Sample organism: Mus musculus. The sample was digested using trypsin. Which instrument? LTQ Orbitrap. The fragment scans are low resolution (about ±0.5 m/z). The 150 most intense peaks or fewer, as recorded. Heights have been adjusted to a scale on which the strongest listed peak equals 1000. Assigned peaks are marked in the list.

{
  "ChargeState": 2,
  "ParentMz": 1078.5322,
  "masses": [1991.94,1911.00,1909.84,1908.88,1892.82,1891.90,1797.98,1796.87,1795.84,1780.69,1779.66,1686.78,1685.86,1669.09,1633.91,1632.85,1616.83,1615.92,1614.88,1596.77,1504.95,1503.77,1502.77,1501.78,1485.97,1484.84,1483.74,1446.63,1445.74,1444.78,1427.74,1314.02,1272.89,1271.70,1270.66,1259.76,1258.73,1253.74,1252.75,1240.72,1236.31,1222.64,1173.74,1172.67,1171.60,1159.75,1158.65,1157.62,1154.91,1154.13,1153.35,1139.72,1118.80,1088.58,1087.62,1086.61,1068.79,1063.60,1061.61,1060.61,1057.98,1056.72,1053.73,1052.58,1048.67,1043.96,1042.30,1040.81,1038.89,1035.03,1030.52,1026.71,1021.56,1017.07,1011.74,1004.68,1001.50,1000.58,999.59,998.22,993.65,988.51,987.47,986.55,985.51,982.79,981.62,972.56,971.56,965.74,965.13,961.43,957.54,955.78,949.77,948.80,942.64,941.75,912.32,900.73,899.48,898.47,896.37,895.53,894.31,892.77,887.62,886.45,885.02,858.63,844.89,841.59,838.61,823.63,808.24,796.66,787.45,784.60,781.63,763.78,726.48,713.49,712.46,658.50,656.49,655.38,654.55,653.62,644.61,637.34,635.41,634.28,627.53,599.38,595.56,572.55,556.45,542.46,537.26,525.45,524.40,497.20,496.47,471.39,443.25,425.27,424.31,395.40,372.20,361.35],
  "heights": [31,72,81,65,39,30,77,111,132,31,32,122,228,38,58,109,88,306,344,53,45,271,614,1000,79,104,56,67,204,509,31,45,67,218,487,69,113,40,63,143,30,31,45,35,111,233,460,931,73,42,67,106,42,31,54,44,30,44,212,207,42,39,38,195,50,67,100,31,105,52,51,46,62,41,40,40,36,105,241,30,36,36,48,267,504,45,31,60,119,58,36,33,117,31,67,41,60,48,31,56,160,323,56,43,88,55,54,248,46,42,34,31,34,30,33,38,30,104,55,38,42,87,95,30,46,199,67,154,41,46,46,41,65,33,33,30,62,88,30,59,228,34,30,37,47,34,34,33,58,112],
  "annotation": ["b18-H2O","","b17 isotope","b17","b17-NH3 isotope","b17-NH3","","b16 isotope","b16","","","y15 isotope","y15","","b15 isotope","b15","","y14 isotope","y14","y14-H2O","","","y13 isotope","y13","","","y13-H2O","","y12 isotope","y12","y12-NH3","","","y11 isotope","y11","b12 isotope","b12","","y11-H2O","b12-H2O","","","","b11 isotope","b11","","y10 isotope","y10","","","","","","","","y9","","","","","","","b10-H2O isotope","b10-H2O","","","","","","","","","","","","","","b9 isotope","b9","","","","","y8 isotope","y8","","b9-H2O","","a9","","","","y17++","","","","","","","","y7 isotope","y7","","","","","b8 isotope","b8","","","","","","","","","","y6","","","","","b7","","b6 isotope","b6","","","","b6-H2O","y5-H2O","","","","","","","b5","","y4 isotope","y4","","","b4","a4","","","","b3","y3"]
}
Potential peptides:
* LEEVALGC[+71.0371]LATSNMEYLTK: 0.90
Chemical formula: C93H154N22O32S2
Monoisotopic mass: 2155.0541 Da
Mass error: -2.0 ppm
Explained intensity: 66%
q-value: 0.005
Source protein: PDZ domain-containing protein 8 (Pdzd8, B9EJ80)
Neutral mass: 2155.050 Da
Residues the ladder does not order: L1-E2, M14-E15, T18-K19